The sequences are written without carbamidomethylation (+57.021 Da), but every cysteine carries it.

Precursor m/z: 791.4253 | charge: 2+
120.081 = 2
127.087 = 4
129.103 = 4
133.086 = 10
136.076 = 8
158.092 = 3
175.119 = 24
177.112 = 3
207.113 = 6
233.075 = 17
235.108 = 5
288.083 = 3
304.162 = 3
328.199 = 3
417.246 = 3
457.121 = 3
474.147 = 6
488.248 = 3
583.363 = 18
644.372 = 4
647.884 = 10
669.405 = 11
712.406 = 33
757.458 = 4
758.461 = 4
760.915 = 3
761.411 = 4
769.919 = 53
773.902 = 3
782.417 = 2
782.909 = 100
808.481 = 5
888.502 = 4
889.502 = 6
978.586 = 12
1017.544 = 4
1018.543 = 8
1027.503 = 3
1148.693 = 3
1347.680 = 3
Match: (+43.01)-DEEGLGIRPNIGIR, 0.40
Measured neutral mass: 1580.836 Da
Assignments: [(158.092, "y1-17"), (175.119, "y1"), (288.083, "b2"), (328.199, "y3-17"), (474.147, "b4"), (583.363, "y11^2"), (647.884, "y12^2"), (669.405, "y6"), (712.406, "y13^2"), (782.417, "parent-18^2"), (782.909, "parent-17^2"), (808.481, "y7-17"), (978.586, "y9-17"), (1148.693, "y11-17")]

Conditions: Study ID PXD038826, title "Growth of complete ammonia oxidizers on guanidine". In terms of species, the sample is from Candidatus Nitrospira inopinata. Proteins were digested with trypsin. Recorded with HCD fragmentation (instrument: Q Exactive HF).